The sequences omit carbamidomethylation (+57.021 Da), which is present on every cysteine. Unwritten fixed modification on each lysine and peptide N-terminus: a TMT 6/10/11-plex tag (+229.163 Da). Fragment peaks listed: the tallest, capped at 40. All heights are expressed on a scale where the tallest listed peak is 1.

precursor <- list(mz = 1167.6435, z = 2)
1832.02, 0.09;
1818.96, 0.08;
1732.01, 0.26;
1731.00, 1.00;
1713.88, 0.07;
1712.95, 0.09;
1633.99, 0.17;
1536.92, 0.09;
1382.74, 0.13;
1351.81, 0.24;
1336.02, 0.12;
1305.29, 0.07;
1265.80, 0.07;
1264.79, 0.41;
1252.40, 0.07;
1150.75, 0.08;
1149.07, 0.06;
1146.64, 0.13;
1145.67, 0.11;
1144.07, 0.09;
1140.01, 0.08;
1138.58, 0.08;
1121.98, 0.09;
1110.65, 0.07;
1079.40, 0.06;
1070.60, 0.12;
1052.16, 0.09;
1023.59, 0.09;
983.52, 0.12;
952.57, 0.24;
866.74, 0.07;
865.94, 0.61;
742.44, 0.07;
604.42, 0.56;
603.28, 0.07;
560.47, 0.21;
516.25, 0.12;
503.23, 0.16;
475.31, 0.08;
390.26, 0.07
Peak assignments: b1 (390.26); a2 (475.31); b2 (503.23); y4 (516.25); b3 (604.42); y6 (742.44); y17^2+ (865.94); y8 (952.57); b7 (983.52); y9 (1023.59); b8 (1070.60); y10 (1110.65); y12 (1264.79); y12 isotope (1265.80); y13 (1351.81); b12 (1382.74); y15 (1536.92); y16 (1633.99); y17-18 (1712.95); y17 (1731.00); y17 isotope (1732.01); b16 (1818.96); y18 (1832.02)
Top candidate: CLTPPGQSPGSAPIIININR
Est. probability: 99%
PTMs: only the fixed ones; Mass error: -0.2 ppm; Matched intensity: 76%; Source protein: Plexin-A1 (PLXNA1, Q9UIW2); Location: 1013-1032; Organism: Homo sapiens

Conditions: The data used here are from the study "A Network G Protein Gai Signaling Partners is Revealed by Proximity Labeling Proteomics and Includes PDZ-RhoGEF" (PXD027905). Derived from Homo sapiens. Proteins were proteolysed with trypsin. Fragmentation by CID; spectra measured on Orbitrap Fusion. Expect fragment mass errors of up to 0.5 m/z.